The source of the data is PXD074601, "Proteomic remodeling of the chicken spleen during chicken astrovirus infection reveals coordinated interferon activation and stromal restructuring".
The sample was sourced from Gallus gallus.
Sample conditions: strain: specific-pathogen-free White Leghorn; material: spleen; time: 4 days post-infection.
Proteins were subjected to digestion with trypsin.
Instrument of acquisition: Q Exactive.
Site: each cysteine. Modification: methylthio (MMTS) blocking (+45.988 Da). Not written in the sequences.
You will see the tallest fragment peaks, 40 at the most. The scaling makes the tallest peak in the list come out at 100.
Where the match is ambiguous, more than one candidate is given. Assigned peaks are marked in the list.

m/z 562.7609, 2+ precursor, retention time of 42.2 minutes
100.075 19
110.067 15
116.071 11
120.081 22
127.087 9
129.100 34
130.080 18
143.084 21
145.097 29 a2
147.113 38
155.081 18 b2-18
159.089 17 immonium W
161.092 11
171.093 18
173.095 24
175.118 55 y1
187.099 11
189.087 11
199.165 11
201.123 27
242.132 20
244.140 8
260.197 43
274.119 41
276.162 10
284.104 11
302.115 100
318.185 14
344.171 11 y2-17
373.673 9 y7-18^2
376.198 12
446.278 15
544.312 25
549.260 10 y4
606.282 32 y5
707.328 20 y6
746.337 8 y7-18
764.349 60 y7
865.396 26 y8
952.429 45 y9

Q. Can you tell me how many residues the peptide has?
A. Residue count: 11.

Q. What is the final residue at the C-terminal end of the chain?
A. That is arginine (R).

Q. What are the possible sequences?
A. ATSTGTGGMWR
Probability correct: 99%
Lower-ranked matches: none found

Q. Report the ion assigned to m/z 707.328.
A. Ion y6 is the peak at m/z 707.328: the last 6 residues (TGGMWR), charge 1+.